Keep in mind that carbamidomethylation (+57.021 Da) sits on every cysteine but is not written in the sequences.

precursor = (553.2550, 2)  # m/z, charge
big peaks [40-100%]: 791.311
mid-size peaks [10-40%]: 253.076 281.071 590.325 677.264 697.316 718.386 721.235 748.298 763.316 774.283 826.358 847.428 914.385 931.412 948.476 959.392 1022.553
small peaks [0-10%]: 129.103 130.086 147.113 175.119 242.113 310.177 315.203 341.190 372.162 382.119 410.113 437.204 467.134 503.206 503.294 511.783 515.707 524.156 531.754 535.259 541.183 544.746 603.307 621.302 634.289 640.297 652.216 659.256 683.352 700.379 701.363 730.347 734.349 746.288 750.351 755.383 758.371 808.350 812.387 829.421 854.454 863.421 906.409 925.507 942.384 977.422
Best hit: (carb)-RGDMSSNPAK
Match confidence: fair
Measured neutral mass: 1104.495 Da
Explained peaks: 791.311 -> b7 | 774.283 -> b7-NH3 | 959.392 -> b9 | 677.264 -> b6 | 763.316 -> a7 | 544.746 -> prec-NH3^2 | 942.384 -> b9-NH3 | 315.203 -> y3 | 659.256 -> b6-H2O | 129.103 -> y1-H2O | 503.206 -> b4 | 734.349 -> y7 | 147.113 -> y1 | 906.409 -> y9 | 372.162 -> b3 | 130.086 -> y1-NH3 | 603.307 -> y6

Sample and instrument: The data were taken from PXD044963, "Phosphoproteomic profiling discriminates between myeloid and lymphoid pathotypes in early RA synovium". The biological source of the sample is Homo sapiens. The sample: material: synovial tissue biopsy; clinical group: rheumatoid arthritis, lymphoid pathotype; treatment: none (treatment-naive); extract: total proteome. The protein sample was treated with trypsin for digestion. Acquired on Q Exactive.